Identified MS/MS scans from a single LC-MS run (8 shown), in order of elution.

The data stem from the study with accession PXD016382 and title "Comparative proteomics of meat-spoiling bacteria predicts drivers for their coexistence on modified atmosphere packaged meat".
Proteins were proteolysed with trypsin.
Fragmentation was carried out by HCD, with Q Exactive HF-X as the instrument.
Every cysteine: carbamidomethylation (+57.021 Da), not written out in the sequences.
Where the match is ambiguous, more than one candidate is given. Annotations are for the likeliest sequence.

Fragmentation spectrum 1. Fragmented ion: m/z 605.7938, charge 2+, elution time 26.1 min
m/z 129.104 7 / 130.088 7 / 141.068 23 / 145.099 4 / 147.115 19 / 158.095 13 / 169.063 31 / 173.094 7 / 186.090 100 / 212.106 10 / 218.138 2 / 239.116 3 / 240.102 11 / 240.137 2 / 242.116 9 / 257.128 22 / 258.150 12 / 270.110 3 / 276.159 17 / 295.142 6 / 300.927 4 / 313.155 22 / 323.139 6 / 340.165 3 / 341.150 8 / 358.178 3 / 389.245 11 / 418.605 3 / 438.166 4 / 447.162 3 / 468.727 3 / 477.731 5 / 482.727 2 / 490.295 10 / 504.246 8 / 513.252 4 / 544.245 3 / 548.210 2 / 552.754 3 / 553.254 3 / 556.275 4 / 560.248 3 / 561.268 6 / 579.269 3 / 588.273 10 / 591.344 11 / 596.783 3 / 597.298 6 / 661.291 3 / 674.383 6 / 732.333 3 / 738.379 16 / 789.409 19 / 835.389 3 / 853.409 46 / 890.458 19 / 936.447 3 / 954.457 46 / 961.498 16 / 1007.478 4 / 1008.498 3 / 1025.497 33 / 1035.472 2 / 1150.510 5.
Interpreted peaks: 147.115 [y1+ +K], 276.159 [y2+ +E], 389.245 [y3+ +I], 490.295 [y4+ +T], 591.344 [y5+ +T], 738.379 [y6+ +M(ox)], 853.409 [y7+ +D], 954.457 [y8+ +T], 477.731 [y8++], 1025.497 [y9+ +A], 513.252 [y9++], 186.090 [b2+ +AN], 257.128 [b3+ +A], 358.178 [b4+ +T], 129.104 [y1-H2O+], 130.088 [y1-NH3+], 258.150 [y2-H2O+], 674.383 [y6-CH4SO+], 789.409 [y7-CH4SO+], 890.458 [y8-CH4SO+], 936.447 [y8-H2O+], 468.727 [y8-H2O++], 961.498 [y9-CH4SO+], 1007.478 [y9-H2O+], 504.246 [y9-H2O++], 561.268 [y10-H2O++], 169.063 [b2-NH3+], 239.116 [b3-H2O+], 240.102 [b3-NH3+], 340.165 [b4-H2O+], 341.150 [b4-NH3+], 158.095 [a2+], 596.783 [p-H2O++], 145.099 [int AT-CO], 173.094 [int AT]
Putative peptide: ANATDM(ox)TTIEK
Confidence: firm, 99%
Modified residues: oxidation on M6; Backbone bonds with an ion: 9 of 10; Protein match: GMP synthase [glutamine-hydrolyzing] (guaA, A0AAW9K3B7); Species: Carnobacterium maltaromaticum; Neutral mass: 1209.573 Da

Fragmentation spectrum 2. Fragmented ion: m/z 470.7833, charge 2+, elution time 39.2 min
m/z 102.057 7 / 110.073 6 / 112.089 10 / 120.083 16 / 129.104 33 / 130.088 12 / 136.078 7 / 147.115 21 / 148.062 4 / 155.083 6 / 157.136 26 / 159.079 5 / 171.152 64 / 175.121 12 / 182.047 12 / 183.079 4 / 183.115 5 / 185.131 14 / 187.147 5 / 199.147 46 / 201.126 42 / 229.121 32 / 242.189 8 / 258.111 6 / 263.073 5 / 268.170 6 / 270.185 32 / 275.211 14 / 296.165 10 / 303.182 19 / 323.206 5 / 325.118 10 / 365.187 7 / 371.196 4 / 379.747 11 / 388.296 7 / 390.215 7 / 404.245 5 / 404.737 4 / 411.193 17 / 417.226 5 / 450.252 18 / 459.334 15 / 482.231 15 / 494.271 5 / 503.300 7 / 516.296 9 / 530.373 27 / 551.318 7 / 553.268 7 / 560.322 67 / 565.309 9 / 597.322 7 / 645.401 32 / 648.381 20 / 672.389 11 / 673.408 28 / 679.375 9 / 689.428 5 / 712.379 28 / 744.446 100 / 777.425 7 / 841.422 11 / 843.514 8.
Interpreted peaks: 147.115 [y1+ +K], 275.211 [y2+ +K], 388.296 [y3+ +L], 459.334 [y4+ +A], 530.373 [y5+ +A], 645.401 [y6+ +D], 323.206 [y6++], 379.747 [y7++ +L], 183.079 [b2+ +(pyro)-QA], 296.165 [b3+ +L], 411.193 [b4+ +D], 482.231 [b5+ +A], 553.268 [b6+ +A], 129.104 [y1-H2O+], 130.088 [y1-NH3+], 777.425 [b8-NH3+], 155.083 [a2+], 268.170 [a3+], 258.111 [int DAA], 371.196 [int ALDA]
Putative peptide: (pyro)-QALDAALKK
Confidence: firm, 99%
Modified residues: cyclisation to pyroglutamate on the N-terminus; Backbone bonds with an ion: 7 of 8; Neutral mass: 939.552 Da
Probably co-isolated: VEFAM(ox)TVK [z=2] - 229.121 [b2+], 494.271 [y4+], 565.309 [y5+], 712.379 [y6+], 841.422 [y7+]

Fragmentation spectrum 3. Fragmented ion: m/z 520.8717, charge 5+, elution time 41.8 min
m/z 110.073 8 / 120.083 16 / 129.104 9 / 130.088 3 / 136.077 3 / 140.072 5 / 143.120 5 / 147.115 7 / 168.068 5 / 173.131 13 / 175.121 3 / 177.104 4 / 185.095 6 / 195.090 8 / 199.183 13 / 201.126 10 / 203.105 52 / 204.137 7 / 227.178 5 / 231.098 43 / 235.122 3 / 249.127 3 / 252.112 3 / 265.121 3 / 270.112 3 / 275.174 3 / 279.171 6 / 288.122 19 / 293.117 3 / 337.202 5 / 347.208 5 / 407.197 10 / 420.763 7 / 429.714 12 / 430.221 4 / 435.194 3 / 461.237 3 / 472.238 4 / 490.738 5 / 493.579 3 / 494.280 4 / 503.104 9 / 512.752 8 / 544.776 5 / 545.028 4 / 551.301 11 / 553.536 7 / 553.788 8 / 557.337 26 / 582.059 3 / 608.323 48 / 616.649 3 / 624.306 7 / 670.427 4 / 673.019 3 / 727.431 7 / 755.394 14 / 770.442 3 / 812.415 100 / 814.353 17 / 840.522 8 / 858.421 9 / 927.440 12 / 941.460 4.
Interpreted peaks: 147.115 [y1+ +K], 204.137 [y2+ +G], 275.174 [y3+ +A], 461.237 [y5+ +GE], 624.306 [y6+ +Y], 858.421 [y8+ +PH], 429.714 [y8++], 493.579 [y14+++], 673.019 [y20+++], 129.104 [y1-H2O+], 130.088 [y1-NH3+], 249.127 [a2+], 110.073 [imm(H)], 120.083 [imm(F)], 136.077 [imm(Y)]
Putative peptide: EFIGHGIGPTIHESPAVPHYGEAGK
Confidence: good, 90%
Modified residues: none; Backbone bonds with an ion: 8 of 24; Neutral mass: 2599.322 Da
Probably co-isolated: TEGFGGFTAR [z=2] - 175.121 [y1+], 231.098 [b2+], 288.122 [b3+], 347.208 [y3+], 435.194 [b4+], 494.280 [y4+], 551.301 [y5+], 608.323 [y6+], 755.394 [y7+], 812.415 [y8+], 941.460 [y9+]

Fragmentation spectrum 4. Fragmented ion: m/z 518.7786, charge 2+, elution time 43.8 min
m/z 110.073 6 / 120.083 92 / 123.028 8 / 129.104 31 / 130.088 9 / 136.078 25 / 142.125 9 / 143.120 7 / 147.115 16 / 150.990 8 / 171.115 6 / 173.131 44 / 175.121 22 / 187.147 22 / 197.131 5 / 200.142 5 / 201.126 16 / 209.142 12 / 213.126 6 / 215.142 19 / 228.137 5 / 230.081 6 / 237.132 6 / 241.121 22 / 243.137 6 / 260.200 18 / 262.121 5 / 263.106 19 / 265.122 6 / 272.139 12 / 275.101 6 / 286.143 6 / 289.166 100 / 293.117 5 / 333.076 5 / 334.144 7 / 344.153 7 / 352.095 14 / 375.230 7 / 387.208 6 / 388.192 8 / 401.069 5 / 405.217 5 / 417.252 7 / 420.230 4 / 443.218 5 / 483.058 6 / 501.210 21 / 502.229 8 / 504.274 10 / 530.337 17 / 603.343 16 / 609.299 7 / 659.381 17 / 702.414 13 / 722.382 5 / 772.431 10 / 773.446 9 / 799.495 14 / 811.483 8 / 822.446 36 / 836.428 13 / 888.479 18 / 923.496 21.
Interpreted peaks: 147.115 [y1+ +K], 260.200 [y2+ +L], 609.299 [y5+ +DM(ox)S], 722.382 [y6+ +I], 836.428 [y7+ +N], 201.126 [b2+ +SL], 129.104 [y1-H2O+], 130.088 [y1-NH3+], 772.431 [y7-CH4SO+], 173.131 [a2+]
Putative peptide: SLNIDM(ox)SLK
Confidence: good, 90%
Modified residues: oxidation on M6; Backbone bonds with an ion: 5 of 8; Protein match: Aldehyde-alcohol dehydrogenase (adhE, A0AAW9JXB7); Species: Carnobacterium maltaromaticum; Neutral mass: 1035.543 Da
Probably co-isolated: ITYEIIER [z=2] - 175.121 [y1+], 215.142 [b2+], 417.252 [y3+], 530.337 [y4+], 659.381 [y5+], 822.446 [y6+], 923.496 [y7+]

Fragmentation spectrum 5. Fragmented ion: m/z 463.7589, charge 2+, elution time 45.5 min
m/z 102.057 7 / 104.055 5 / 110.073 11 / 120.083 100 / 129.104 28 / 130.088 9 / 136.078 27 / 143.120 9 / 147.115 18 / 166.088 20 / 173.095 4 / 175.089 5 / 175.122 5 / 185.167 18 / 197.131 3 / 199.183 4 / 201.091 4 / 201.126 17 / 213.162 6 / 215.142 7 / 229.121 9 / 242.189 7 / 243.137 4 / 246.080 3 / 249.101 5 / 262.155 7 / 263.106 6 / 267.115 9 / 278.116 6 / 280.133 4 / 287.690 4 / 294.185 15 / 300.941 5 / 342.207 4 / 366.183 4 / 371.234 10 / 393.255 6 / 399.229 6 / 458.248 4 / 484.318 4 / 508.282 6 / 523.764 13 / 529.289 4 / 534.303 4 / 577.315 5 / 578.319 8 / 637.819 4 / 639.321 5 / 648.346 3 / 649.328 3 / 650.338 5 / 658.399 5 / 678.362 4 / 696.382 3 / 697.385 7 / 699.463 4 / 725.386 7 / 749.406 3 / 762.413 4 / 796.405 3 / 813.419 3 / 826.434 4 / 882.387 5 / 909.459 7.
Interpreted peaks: 166.088 [y1+ +F], 280.133 [y2+ +N], 813.419 [y6+], 242.189 [b2+ +IK], 371.234 [b3+ +E], 484.318 [b4+ +I], 263.106 [y2-NH3+], 796.405 [y6-NH3+], 102.057 [imm(E)], 120.083 [imm(F)], 136.078 [imm(Y)]
Putative peptide: IKEIYNF
Confidence: firm, 99%
Modified residues: none; Backbone bonds with an ion: 6 of 6; Protein match: Alpha-ketoacid dehydrogenase subunit beta (RAK27_16745, A0AAW9KDU2); Species: Carnobacterium maltaromaticum; Neutral mass: 925.503 Da
Probably co-isolated: IVEHGNVMDVFK [z=3] - 147.115 [y1+], 213.162 [b2+], 294.185 [y2+], 342.207 [b3+], 393.255 [y3+], 508.282 [y4+], 639.321 [y5+], 650.338 [b6+], 749.406 [b7+], 909.459 [y8+]

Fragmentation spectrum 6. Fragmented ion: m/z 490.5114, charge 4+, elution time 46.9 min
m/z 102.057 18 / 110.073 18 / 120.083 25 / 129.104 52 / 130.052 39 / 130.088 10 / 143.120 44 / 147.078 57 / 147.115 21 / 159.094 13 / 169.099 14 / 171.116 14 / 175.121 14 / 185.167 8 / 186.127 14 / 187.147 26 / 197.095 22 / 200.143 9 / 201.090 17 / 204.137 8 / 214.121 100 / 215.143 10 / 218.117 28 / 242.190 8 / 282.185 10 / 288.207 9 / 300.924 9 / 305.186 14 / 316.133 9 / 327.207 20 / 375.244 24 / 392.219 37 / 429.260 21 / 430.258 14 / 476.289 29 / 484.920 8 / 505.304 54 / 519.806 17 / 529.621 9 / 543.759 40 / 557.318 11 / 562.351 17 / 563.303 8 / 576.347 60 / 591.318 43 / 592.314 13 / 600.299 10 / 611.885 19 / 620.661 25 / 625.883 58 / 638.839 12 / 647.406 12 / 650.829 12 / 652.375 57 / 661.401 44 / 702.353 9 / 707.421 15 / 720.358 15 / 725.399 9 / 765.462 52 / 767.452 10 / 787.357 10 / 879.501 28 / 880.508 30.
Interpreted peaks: 147.115 [y1+ +K], 707.421 [y7+], 725.399 [y13++], 529.621 [y14+++ +H], 563.303 [y15+++ +T], 620.661 [y17+++ +GD], 130.088 [y1-NH3+], 129.104 [a2+], 102.057 [imm(E)], 110.073 [imm(H)], 120.083 [imm(F)]
Putative peptide: VGDTHYLELSHGATLAFK
Confidence: good, 90%
Modified residues: none; Backbone bonds with an ion: 6 of 17; Protein match: Threonine synthase (thrC, A0AAW9K2K4); Species: Carnobacterium maltaromaticum; Neutral mass: 1958.016 Da

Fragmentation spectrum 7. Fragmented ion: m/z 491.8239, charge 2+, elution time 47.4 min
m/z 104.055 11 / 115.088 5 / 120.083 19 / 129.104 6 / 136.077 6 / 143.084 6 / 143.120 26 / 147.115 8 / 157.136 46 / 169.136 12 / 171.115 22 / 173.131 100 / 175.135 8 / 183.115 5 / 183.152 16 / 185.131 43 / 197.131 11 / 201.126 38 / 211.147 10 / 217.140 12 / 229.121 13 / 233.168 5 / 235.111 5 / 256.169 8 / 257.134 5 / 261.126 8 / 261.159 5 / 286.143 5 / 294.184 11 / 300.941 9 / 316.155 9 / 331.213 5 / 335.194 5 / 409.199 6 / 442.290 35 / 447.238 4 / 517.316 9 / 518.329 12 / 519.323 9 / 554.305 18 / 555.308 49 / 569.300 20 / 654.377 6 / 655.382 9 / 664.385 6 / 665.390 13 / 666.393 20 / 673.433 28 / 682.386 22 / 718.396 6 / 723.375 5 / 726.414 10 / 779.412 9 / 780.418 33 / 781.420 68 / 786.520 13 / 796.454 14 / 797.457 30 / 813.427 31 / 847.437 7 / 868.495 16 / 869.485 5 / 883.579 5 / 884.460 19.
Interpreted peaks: 147.115 [y1+ +K], 261.159 [y3+ +GG], 673.433 [y7+], 786.520 [y8+ +I], 883.579 [y9+ +P], 442.290 [y9++], 197.131 [b2+ +VP], 129.104 [y1-H2O+], 169.136 [a2+]
Putative peptide: VPITVVIGGK
Confidence: good, 90%
Modified residues: none; Backbone bonds with an ion: 5 of 9; Protein match: 2-C-methyl-D-erythritol 4-phosphate cytidylyltransferase (ispD, A0AAW9K708); Species: Carnobacterium maltaromaticum; Neutral mass: 981.633 Da
Probably co-isolated: SIDFSVVGR [z=2] - 201.126 [b2+], 316.155 [b3+], 331.213 [y3+], 517.316 [y5+], 664.385 [y6+], 779.412 [y7+]

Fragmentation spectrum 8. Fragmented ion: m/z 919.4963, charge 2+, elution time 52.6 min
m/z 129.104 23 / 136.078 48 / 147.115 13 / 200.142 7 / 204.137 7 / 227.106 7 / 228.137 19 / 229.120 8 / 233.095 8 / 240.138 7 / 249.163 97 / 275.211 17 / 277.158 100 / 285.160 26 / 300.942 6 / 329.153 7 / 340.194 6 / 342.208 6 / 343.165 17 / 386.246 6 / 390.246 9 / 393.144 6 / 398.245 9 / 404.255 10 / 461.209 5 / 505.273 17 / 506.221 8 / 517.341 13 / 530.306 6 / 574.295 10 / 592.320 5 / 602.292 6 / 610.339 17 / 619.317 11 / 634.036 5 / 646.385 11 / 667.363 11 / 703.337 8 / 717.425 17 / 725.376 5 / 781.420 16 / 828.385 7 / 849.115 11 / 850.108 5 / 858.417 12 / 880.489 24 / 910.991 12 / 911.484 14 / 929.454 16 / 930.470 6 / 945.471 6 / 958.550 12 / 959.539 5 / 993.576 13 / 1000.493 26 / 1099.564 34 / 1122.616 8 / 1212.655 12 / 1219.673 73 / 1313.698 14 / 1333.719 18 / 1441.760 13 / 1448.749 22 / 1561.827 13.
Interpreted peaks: 147.115 [y1+ +K], 275.211 [y2+ +K], 404.255 [y3+ +E], 517.341 [y4+ +I], 646.385 [y5+ +E], 717.425 [y6+ +A], 880.489 [y7+ +Y], 993.576 [y8+ +L], 1122.616 [y9+ +E], 1219.673 [y10+ +P], 610.339 [y10++], 1333.719 [y11+ +N], 667.363 [y11++], 1448.749 [y12+ +D], 1561.827 [y13+ +L], 781.420 [y13++], 277.158 [b2+ +YL], 390.246 [b3+ +L], 505.273 [b4+ +D], 619.317 [b5+ +N], 129.104 [y1-H2O+], 386.246 [y3-H2O+], 602.292 [b5-NH3+], 828.385 [b7-NH3+], 249.163 [a2+], 227.106 [int PE], 229.120 [int LD], 340.194 [int PEL], 342.208 [int LLD], 343.165 [int LDN], 574.295 [int PELYA], 703.337 [int PELYAE], 136.078 [imm(Y)]
Putative peptide: YLLDNPELYAEIEKK
Confidence: firm, 99%
Modified residues: none; Backbone bonds with an ion: 13 of 14; Protein match: Protein RecA (recA, A0AAW9JZW8); Species: Carnobacterium maltaromaticum; Neutral mass: 1836.978 Da
Probably co-isolated: NLGIQTIVAATESGHTAR [z=2] - 228.137 [b2+], 285.160 [b3+], 398.245 [b4+], 858.417 [y8+], 929.454 [y9+], 1000.493 [y10+], 1099.564 [y11+], 1212.655 [y12+], 1313.698 [y13+], 1441.760 [y14+]